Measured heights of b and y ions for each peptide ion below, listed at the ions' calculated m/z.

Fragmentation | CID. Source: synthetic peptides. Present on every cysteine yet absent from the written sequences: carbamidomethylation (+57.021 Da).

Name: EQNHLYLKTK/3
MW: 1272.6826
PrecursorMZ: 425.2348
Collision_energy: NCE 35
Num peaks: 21
147.113 7 y1+
245.173 5 y4++
248.160 6 y2+
258.108 6 b2+
311.651 18 b5++
326.705 8 y5++
372.151 7 b3+
376.255 21 y3+
383.247 24 y6++
449.725 1 b7++
451.777 16 y7++
489.340 31 y4+
508.798 100 y8++
509.210 100 b4+
513.772 5 b8++
564.296 36 b9++
622.294 1 b5+
652.403 18 y5+
765.487 1 y6+
785.358 1 b6+
898.442 1 b7+

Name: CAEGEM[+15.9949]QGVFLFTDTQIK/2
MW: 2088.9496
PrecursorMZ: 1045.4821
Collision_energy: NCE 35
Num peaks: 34
361.118 4 b3+
388.255 2 y3+
418.139 1 b4+
489.303 10 y4+
547.182 5 b5+
604.330 11 y5+
606.337 1 y10++
694.217 6 b6+
705.378 42 y6+
772.395 2 y13++
822.276 9 b7+
836.916 1 y14++
852.446 67 y7+
879.297 6 b8+
929.948 7 y16++
965.467 50 y17++
965.530 50 y8+
978.366 38 b9+
1112.599 100 y9+
1125.434 19 b10+
1211.667 12 y10+
1238.518 33 b11+
1268.688 33 y11+
1385.586 20 b12+
1396.747 15 y12+
1486.634 4 b13+
1543.782 14 y13+
1601.661 6 b14+
1672.825 2 y14+
1702.709 2 b15+
1729.847 11 y15+
1830.767 2 b16+
1858.889 1 y16+
1943.851 2 b17+

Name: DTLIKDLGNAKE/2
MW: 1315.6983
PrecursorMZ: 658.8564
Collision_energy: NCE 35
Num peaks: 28
217.082 4 b2+
276.155 14 y2+
330.166 28 b3+
347.193 7 y3+
400.232 1 b7++
428.742 1 b8++
437.735 5 y8++
443.250 19 b4+
461.235 5 y4+
485.764 3 b9++
494.277 18 y9++
518.257 22 y5+
521.282 3 b10++
550.819 35 y10++
571.345 4 b5+
585.330 6 b11++
601.343 100 y11++
631.341 50 y6+
686.372 45 b6+
746.368 53 y7+
799.456 19 b7+
856.477 11 b8+
874.463 87 y8+
970.520 15 b9+
987.547 33 y9+
1041.557 44 b10+
1100.631 7 y10+
1169.652 6 b11+

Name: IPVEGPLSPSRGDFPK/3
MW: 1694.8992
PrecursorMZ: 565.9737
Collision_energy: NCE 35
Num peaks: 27
211.144 5 b2+
244.166 2 y2+
282.145 1 y5++
310.213 3 b3+
391.234 19 y3+
439.255 6 b4+
452.238 3 y8++
496.277 10 b5+
506.261 1 y4+
552.296 1 y10++
593.329 1 b6+
600.822 18 y11++
629.333 62 y12++
653.344 31 b13++
693.854 89 y13++
706.413 1 b7+
719.383 1 y6+
726.878 12 b14++
743.388 100 y14++
775.404 1 b15++
791.915 60 y15++
793.445 7 b8+
806.416 1 y7+
903.468 2 y8+
990.500 1 y9+
1257.659 1 y12+
1305.680 1 b13+

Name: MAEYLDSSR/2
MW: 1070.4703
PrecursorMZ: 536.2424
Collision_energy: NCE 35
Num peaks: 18
175.119 10 y1+
203.085 32 b2+
232.609 2 y4++
262.151 21 y2+
289.151 5 y5++
332.127 40 b3+
349.183 44 y3+
435.204 3 y7++
464.210 75 y4+
495.191 99 b4+
577.294 100 y5+
608.275 26 b5+
723.302 16 b6+
740.357 83 y6+
810.334 15 b7+
869.400 97 y7+
897.366 3 b8+
940.437 21 y8+

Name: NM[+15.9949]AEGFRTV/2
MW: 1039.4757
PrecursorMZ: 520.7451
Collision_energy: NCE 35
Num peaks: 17
219.134 10 y2+
262.086 51 b2+
290.166 1 y5++
333.123 14 b3+
375.235 36 y3+
390.206 1 y7++
411.682 7 b7++
462.165 53 b4+
462.206 53 b8++
463.724 17 y8++
579.325 64 y5+
666.255 11 b6+
708.367 42 y6+
779.405 100 y7+
822.356 14 b7+
923.404 1 b8+
926.440 1 y8+

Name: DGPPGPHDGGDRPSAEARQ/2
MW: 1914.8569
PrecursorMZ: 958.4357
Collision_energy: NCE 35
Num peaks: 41
367.161 2 b4+
374.215 2 y3+
424.183 2 b5+
444.186 4 b10++
501.699 1 b11++
503.257 67 y4+
515.257 2 y9++
521.235 6 b6+
543.768 2 y10++
572.279 4 y11++
574.294 22 y5+
628.276 5 b13++
658.294 4 b7+
661.326 5 y6+
698.322 10 y13++
707.311 14 b15++
746.848 16 y14++
758.379 5 y7+
771.832 33 b16++
773.321 5 b8+
775.359 6 y15++
830.343 7 b9+
872.411 39 y17++
885.401 55 b18++
887.364 16 b10+
900.922 100 y18++
914.480 23 y8+
1029.507 18 y9+
1086.529 5 y10+
1143.550 3 y11+
1158.492 27 b12+
1255.545 2 b13+
1258.577 2 y12+
1342.577 26 b14+
1395.636 30 y13+
1413.614 76 b15+
1492.689 1 y14+
1542.657 5 b16+
1549.710 1 y15+
1613.694 1 b17+
1769.795 1 b18+